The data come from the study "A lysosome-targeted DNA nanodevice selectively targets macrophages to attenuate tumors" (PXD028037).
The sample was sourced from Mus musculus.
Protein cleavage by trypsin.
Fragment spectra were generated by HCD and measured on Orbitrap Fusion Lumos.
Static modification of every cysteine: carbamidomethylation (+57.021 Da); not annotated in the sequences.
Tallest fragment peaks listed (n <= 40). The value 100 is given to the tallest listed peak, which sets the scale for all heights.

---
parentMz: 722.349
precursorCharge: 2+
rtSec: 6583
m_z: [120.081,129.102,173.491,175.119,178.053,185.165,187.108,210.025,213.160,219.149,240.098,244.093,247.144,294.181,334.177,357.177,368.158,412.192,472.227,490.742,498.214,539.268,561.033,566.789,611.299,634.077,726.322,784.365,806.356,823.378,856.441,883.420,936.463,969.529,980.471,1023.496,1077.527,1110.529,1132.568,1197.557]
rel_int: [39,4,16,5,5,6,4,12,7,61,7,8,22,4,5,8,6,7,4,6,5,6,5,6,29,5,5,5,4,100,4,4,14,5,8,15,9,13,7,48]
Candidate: FVSSSLPDICYR (confident)
Elemental formula: C64H98N16O20S
Calculated monoisotopic mass: 1442.6864 Da
Cleavages seen: 9 of 11
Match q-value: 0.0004
Protein's organism: Mus musculus
Termini: one end was not made by the enzyme
Order taken from the database: F1-V2, C10-Y11
Ion assignments:
| m/z | ion |
|---|---|
| 120.081 | imm. F |
| 175.119 | y1 |
| 187.108 | internal VS |
| 219.149 | a2 |
| 247.144 | b2 |
| 334.177 | b3 |
| 412.192 | y6++ |
| 498.214 | y3 |
| 611.299 | y4 |
| 726.322 | y5 |
| 806.356 | y6-NH3 |
| 823.378 | y6 |
| 936.463 | y7 |
| 1023.496 | y8 |
| 1110.529 | y9 |
| 1197.557 | y10 |